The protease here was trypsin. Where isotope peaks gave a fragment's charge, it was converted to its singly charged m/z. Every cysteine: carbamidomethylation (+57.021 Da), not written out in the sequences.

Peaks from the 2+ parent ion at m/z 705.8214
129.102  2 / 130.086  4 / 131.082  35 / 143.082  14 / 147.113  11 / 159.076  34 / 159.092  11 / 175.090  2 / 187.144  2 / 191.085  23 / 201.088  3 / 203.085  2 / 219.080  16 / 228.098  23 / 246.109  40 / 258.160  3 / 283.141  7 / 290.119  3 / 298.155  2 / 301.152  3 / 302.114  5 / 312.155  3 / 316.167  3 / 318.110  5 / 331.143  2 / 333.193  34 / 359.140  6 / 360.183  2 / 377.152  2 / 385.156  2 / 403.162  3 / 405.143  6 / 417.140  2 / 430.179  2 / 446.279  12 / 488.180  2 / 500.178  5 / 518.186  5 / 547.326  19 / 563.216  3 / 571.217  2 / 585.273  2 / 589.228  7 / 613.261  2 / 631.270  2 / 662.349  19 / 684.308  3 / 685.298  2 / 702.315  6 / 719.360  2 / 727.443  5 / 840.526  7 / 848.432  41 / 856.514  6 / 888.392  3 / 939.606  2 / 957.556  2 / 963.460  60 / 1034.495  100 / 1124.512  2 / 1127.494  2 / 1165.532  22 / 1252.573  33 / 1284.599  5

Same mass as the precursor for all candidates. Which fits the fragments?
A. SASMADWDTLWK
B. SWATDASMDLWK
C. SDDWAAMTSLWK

Choose A, SASMADWDTLWK. For the b and y ions, the match counts are 14 for A, 3 for B and 3 for C.

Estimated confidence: confident
Peak identities: y8 at 1034.495, y7 at 963.460, y6 at 848.432, b3 at 246.109, a2 at 131.082, y2 at 333.193, b2 at 159.076, y10 at 1252.573, int(SM-CO) at 191.085, b3-H2O at 228.098, y9 at 1165.532, y4 at 547.326, y5 at 662.349, int(SM) at 219.080, y3 at 446.279, y1 at 147.113, imm(W) at 159.092, b4-H2O at 359.140, int(SMAD) at 405.143, int(DW) at 302.114, int(DWDT) at 518.186, int(MAD) at 318.110, y1-NH3 at 130.086, int(WDT) at 403.162, int(ASM) at 290.119, y2-NH3 at 316.167, b6 at 563.216, int(DWD) at 417.140, int(MA) at 203.085, int(MA-CO) at 175.090, int(ADWD) at 488.180, b4 at 377.152, b5-H2O at 430.179, y1-H2O at 129.102